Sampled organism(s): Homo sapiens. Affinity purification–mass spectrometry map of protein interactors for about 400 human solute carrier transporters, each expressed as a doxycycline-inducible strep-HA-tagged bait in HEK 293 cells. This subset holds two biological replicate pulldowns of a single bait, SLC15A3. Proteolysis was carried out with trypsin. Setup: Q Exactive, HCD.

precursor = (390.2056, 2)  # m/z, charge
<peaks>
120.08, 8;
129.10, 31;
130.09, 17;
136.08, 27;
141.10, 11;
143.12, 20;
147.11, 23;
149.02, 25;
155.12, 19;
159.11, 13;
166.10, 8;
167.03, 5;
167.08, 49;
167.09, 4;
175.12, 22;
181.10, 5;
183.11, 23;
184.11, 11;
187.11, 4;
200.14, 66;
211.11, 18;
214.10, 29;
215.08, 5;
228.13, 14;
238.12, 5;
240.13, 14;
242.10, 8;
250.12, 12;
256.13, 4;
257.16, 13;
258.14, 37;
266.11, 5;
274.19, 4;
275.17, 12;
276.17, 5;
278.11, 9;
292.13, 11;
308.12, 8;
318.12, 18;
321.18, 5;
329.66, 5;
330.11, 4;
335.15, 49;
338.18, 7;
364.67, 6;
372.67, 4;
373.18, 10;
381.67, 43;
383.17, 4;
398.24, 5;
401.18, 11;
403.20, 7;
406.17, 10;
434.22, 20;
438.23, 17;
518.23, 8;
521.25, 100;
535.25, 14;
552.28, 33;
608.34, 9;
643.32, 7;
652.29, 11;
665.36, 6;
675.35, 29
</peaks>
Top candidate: NLGNYAK (prob. 0.55)
What each peak is: 129.10 y(1)-H2O+, 130.09 y(1)-NH3+, 136.08 Y immonium, 147.11 y(1)+, 200.14 a(2)+, 211.11 b(2)-NH3+, 228.13 b(2)+, 257.16 a(3)+, 406.17 int. GNYA, 535.25 y(5)-NH3+, 552.28 y(5)+, 665.36 y(6)+